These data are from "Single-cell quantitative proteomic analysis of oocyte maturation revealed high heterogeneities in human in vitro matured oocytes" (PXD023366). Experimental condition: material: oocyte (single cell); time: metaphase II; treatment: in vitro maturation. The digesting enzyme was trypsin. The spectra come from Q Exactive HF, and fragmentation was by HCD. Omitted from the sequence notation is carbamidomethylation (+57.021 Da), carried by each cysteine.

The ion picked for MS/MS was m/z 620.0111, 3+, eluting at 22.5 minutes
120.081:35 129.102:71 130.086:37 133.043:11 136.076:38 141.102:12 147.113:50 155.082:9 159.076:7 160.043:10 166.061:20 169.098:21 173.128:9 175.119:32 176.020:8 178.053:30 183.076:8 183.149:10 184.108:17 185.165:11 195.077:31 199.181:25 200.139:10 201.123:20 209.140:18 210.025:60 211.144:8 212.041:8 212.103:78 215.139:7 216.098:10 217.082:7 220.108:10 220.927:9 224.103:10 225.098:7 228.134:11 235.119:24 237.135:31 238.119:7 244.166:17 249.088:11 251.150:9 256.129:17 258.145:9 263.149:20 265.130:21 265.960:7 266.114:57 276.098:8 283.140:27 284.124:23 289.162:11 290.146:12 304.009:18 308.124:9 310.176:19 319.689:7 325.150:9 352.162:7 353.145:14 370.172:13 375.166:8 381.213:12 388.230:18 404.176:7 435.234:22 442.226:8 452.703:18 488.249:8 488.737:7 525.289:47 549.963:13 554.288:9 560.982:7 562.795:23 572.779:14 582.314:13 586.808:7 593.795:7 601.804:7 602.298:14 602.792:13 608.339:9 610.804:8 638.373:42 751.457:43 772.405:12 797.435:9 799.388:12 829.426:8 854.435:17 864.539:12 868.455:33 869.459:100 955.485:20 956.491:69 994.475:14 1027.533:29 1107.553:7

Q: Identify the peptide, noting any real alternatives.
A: IPHVQGM[Oxidation]SQILIHVNR
Assignment confidence: 99%

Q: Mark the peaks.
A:
y1 +R 175.119
y2 +N 289.162
y3 +V 388.230
y4 +H 525.289
y4^2 263.149
y5 +I 638.373
y5^2 319.689
y6 +L 751.457
y7 +I 864.539
y14^3 549.963
y15^3 +P 582.314
b2 +IP 211.144
b9 994.475
b10 +I 1107.553
b10^2 554.288
b9-H2O^2 488.737
a2 183.149